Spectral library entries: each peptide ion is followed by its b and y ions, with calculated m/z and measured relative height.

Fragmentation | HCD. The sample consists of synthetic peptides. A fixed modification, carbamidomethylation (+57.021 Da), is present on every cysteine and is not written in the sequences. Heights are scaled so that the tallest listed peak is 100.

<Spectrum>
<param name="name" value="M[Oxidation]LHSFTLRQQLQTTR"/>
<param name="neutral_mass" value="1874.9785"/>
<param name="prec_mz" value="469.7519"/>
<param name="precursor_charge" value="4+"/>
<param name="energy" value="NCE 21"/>
<MZ>175.119 189.111 253.140 261.127 276.167 309.682 316.647 367.171 377.214 398.186 415.574 420.217 457.912 500.598 501.763 505.273 515.791 534.280 539.294 565.792 572.333 576.988 618.357 622.857 629.822 632.286 686.364 696.391 733.334 750.393</MZ>
<rel>3.0 2.0 3.0 1.0 7.0 4.0 1.0 3.0 69.0 2.0 1.0 16.0 7.0 2.0 2.0 65.0 7.0 2.0 3.0 7.0 11.0 3.0 5.0 13.0 100.0 1.0 30.0 2.0 2.0 3.0</rel>
<ion>"y(1)" "y(3) 2+" "y(4) 2+" "b(2)" "y(2)" "y(5) 2+" "b(5) 2+" "b(6) 2+" "y(3)" "b(3)" "y(10) 3+" "b(10) 3+" "b(11) 3+" "b(12) 3+" "b(8) 2+" "y(4)" "y(8) 2+" "b(13) 3+" "y(13) 3+" "b(9) 2+" "y(9) 2+" "y(14) 3+" "y(5)" "y(10) 2+" "b(10) 2+" "b(5)" "b(11) 2+" "y(11) 2+" "b(6)" "b(12) 2+"</ion>
</Spectrum>

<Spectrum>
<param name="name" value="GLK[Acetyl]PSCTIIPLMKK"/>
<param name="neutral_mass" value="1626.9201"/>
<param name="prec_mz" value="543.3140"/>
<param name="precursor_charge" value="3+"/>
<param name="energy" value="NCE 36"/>
<MZ>147.113 171.113 275.208 308.696 341.218 406.248 438.271 519.332 525.303 616.385 644.362 677.367 685.334 729.469 786.381 842.553 899.466 943.601 1103.632 1190.664</MZ>
<rel>12.0 12.0 27.0 16.0 39.0 17.0 1.0 9.0 2.0 100.0 8.0 4.0 8.0 27.0 12.0 7.0 4.0 8.0 6.0 10.0</rel>
<ion>"y(1)" "b(2)" "y(2)" "y(5) 2+" "b(3)" "y(3)" "b(4)" "y(4)" "b(5)" "y(5)" "y(11) 2+" "b(12) 2+" "b(6)" "y(6)" "b(7)" "y(7)" "b(8)" "y(8)" "y(9)" "y(10)"</ion>
</Spectrum>

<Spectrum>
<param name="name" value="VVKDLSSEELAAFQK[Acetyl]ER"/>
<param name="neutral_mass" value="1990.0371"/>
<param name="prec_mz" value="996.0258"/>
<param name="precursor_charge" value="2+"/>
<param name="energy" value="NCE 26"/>
<MZ>175.119 304.162 442.266 474.267 555.350 602.326 642.382 729.414 749.394 820.431 891.468 896.957 1004.552 1100.583 1133.595 1171.620 1242.658 1262.638 1349.670 1389.726 1436.702 1549.786 1664.813</MZ>
<rel>22.0 11.0 46.0 26.0 25.0 45.0 15.0 7.0 62.0 75.0 81.0 100.0 48.0 28.0 53.0 36.0 27.0 38.0 58.0 11.0 87.0 22.0 43.0</rel>
<ion>"y(1)" "y(2)" "b(4)" "y(3)" "b(5)" "y(4)" "b(6)" "b(7)" "y(5)" "y(6)" "y(7)" "y(15) 2+" "y(8)" "b(10)" "y(9)" "b(11)" "b(12)" "y(10)" "y(11)" "b(13)" "y(12)" "y(13)" "y(14)"</ion>
</Spectrum>